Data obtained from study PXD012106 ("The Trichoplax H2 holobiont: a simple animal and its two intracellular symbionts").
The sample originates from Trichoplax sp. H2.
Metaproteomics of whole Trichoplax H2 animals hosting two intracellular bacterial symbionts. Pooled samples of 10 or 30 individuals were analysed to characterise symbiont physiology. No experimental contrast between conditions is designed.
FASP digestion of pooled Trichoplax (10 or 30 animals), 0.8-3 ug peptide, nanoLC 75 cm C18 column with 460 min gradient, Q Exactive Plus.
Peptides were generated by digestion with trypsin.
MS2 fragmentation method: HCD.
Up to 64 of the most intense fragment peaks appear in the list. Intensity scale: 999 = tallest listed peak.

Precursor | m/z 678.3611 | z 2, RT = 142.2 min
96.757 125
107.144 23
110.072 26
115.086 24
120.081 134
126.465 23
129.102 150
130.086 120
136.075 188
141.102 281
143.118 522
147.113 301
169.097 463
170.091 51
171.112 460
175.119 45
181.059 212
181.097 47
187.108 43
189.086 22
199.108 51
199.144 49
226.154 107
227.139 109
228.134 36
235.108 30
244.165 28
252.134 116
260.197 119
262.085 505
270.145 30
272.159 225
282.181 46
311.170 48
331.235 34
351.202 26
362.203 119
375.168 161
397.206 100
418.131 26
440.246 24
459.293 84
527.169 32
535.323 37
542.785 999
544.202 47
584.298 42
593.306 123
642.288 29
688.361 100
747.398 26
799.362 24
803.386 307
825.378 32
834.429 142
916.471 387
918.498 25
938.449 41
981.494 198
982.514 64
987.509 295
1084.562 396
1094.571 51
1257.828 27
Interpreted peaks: 147.113 y1; 260.197 y2; 331.235 y3; 459.293 y4; 688.361 y6; 803.386 y7; 916.471 y8; 987.509 y9; 1084.562 y10; 542.785 y10^2; 593.306 y11^2; 171.112 b2; 272.159 b3; 440.246 b5; 129.102 y1-H2O; 130.086 y1-NH3; 584.298 y11-H2O^2; 351.202 b4-H2O; 535.323 b6-H2O; 143.118 a2; 244.165 a3; 141.102 int PA-CO; 169.097 int PA; 181.097 int TP-H2O; 199.108 int TP; 252.134 int TPA-H2O; 270.145 int TPA; 282.181 int PAI; 397.206 int PAID
Rank 1: GLTPAIDNDQAIK (99%)
Molecular formula: C58H98N16O21 | Monoisotopic mass: 1354.7092 Da | Precursor error: -1.2 ppm | Matched intensity: 68% | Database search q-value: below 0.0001
Another precursor seems to contribute: NM[Oxidation]LFSGTNISAGK (2+), giving 262.085 b2; 362.203 y4; 375.168 b3; 747.398 y8; 834.429 y9; 981.494 y10